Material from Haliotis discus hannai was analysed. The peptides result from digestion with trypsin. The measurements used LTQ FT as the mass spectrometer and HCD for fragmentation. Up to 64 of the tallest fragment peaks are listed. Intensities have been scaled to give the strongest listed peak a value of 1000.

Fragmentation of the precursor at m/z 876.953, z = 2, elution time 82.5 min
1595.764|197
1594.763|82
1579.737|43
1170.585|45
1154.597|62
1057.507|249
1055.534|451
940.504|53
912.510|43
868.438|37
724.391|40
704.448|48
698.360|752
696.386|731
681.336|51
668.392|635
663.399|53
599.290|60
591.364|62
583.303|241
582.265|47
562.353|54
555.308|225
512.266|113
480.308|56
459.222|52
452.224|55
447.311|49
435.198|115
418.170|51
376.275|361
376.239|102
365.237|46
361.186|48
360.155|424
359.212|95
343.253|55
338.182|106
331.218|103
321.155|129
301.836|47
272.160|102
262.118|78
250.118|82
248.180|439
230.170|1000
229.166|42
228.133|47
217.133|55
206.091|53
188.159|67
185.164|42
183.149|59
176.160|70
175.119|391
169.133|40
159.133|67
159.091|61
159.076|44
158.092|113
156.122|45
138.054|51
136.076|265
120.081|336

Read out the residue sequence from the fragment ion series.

The precursor ion (m/z 876.953, charge 2+) has a neutral mass of 1751.891 Da.

y ladder from the C-terminus, baseline water + proton = 19.018:
y1 175.119: +156.101 = R
y2 338.182: +163.063 = Y
y3 452.224: +114.042 = N
y4 599.290: +147.066 = F
y5 698.360: +99.070 = V
y 1057.507: +359.147 = a gap of unknown composition
y 1170.585: +113.078 = L/I
The last y ion falls 582.31 short of MH+, which corresponds to a gap of unknown composition

b series, N-terminal residue first, counted from a proton (1.007):
b1 359.212: +358.205 = E with the terminal +229.16
b2 512.266: +153.054 = H(+15.99)
b3 583.303: +71.037 = A
b4 696.386: +113.083 = L/I
b6 940.504: +244.118 = possibly F + P, or L/I + M (order not shown)
b7 1055.534: +115.030 = D
b8 1154.597: +99.063 = V

These singly charged ions give only part of the sequence: [+229.1629]-EH[+15.9949]AL(244.118 Da)DVFNYR. Read L as L or I.

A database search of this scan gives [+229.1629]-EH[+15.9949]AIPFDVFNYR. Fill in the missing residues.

Gap 244.118 -> PF (244.121)
The whole peptide comes to 1751.883 Da, against 1751.891 measured.

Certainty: 0.90
Matched peaks: [(230.170, "tag ion"), (698.360, "y5"), (696.386, "b4"), (668.392, "a4"), (1055.534, "b7"), (360.155, "int. PFD"), (175.119, "y1"), (120.081, "imm F"), (136.076, "imm Y"), (1057.507, "y8"), (583.303, "b3"), (555.308, "a3"), (321.155, "y2-NH3"), (435.198, "y3-NH3"), (512.266, "b2"), (158.092, "y1-NH3"), (338.182, "y2"), (331.218, "a1"), (359.212, "b1"), (262.118, "int. FN"), (1154.597, "b8"), (599.290, "y4"), (452.224, "y3"), (940.504, "b6"), (459.222, "int. PFDV"), (681.336, "y5-NH3"), (361.186, "int. VFN"), (582.265, "y4-NH3"), (1170.585, "y9"), (912.510, "a6"), (868.438, "precursor-NH3++")]